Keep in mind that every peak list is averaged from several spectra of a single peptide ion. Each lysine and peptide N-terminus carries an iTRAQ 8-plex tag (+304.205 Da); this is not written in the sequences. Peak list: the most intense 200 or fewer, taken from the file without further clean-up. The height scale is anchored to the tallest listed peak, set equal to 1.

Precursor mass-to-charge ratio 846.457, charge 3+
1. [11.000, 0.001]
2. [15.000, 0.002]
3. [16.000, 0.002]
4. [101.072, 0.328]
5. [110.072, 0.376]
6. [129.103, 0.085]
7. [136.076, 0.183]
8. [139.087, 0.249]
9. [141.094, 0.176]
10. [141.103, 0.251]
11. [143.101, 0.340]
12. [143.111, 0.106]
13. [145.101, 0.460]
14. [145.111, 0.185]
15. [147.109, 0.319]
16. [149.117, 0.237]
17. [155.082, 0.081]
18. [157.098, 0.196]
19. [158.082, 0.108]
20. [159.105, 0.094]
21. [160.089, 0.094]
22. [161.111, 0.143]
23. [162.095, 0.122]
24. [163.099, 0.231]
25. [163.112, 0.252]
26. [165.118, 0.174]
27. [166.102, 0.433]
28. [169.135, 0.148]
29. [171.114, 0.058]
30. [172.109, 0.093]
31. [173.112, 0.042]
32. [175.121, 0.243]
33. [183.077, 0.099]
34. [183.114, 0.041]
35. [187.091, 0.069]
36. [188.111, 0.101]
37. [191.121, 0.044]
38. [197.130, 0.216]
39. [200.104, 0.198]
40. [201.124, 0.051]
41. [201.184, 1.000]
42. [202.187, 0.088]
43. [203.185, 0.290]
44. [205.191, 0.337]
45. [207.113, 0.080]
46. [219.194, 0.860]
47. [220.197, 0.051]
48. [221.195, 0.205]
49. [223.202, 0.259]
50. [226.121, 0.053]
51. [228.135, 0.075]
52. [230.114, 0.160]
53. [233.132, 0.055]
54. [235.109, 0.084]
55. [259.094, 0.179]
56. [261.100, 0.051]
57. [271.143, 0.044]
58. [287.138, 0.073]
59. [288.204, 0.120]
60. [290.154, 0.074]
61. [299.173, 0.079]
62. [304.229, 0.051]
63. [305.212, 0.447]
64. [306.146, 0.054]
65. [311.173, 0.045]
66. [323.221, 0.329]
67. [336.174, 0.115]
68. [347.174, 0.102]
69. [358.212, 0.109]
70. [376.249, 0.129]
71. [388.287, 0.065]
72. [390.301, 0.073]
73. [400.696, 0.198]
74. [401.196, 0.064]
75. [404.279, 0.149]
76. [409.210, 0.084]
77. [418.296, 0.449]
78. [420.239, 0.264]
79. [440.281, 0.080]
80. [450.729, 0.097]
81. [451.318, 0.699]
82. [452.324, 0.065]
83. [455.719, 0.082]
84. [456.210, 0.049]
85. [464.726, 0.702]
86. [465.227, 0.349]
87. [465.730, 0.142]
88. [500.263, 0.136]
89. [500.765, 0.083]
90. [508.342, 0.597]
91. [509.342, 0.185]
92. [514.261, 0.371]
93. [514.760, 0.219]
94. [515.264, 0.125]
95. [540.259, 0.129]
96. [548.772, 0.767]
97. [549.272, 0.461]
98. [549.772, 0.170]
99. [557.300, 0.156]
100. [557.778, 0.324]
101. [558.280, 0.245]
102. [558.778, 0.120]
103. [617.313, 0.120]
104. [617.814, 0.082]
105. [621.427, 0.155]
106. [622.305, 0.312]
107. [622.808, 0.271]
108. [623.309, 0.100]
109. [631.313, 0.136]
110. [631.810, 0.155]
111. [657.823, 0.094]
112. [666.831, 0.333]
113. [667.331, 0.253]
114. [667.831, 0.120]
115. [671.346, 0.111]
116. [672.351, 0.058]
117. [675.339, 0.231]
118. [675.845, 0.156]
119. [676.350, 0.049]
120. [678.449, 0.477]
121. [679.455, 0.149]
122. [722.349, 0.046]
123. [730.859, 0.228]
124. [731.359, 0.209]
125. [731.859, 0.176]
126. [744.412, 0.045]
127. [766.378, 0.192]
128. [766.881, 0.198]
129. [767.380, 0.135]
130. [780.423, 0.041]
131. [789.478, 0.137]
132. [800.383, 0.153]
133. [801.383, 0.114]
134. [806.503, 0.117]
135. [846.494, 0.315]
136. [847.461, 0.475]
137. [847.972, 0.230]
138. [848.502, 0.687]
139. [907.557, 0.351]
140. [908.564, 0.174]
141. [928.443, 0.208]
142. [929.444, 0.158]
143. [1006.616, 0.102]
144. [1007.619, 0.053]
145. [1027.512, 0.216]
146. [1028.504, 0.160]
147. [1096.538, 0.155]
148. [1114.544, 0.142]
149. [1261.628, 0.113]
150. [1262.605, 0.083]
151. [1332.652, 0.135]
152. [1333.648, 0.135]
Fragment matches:
mz,ion
451.318,y1 +K
508.342,y2 +G
621.427,y3 +L
678.449,y4 +G
806.503,y5 +Q
907.557,y6 +T
1006.616,y7 +V
420.239,b1 +D
557.300,b2 +H
671.346,b3 +N
336.174,b3^2+
800.383,b4 +E
400.696,b4^2+
928.443,b5 +Q
464.726,b5^2+
1027.512,b6 +V
514.261,b6^2+
1114.544,b7 +S
557.778,b7^2+
1261.628,b8 +F
631.313,b8^2+
1332.652,b9 +A
666.831,b9^2+
730.859,b10^2+ +Q
766.378,b11^2+ +A
789.478,y5-NH3
455.719,b5-H2O^2+
456.210,b5-NH3^2+
1096.538,b7-H2O
548.772,b7-H2O^2+
622.305,b8-H2O^2+
657.823,b9-H2O^2+
722.349,b10-NH3^2+
228.135,int. GLG
271.143,int. AQA
287.138,int. TQG
299.173,int. QAV
306.146,int. SFA
347.174,int. FAQ
101.072,Imm-Q
110.072,Imm-H
305.212,whole tag
401.196,b4^2+ isotope
452.324,y1 isotope
465.227,b5^2+ isotope
465.730,b5^2+ 2nd isotope
509.342,y2 isotope
514.760,b6^2+ isotope
515.264,b6^2+ 2nd isotope
549.272,b7-H2O^2+ isotope
549.772,b7-H2O^2+ 2nd isotope
558.280,b7^2+ isotope
558.778,b7^2+ 2nd isotope
622.808,b8-H2O^2+ isotope
623.309,b8-H2O^2+ 2nd isotope
631.810,b8^2+ isotope
667.331,b9^2+ isotope
667.831,b9^2+ 2nd isotope
672.351,b3 isotope
679.455,y4 isotope
731.359,b10^2+ isotope
731.859,b10^2+ 2nd isotope
766.881,b11^2+ isotope
767.380,b11^2+ 2nd isotope
801.383,b4 isotope
908.564,y6 isotope
929.444,b5 isotope
1007.619,y7 isotope
1028.504,b6 isotope
1333.648,b9 isotope
Top hit: DHNEQVSFAQAVTQGLGK 99%
Chemical formula: C96[13C]14H177N31[15N]2O35 | Calculated monoisotopic mass: 2536.3495 Da | Matched intensity: 50% | Taxon: Escherichia coli | Residues the ladder does not order: none

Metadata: Species sampled: Escherichia coli. Peptides were fragmented with HCD.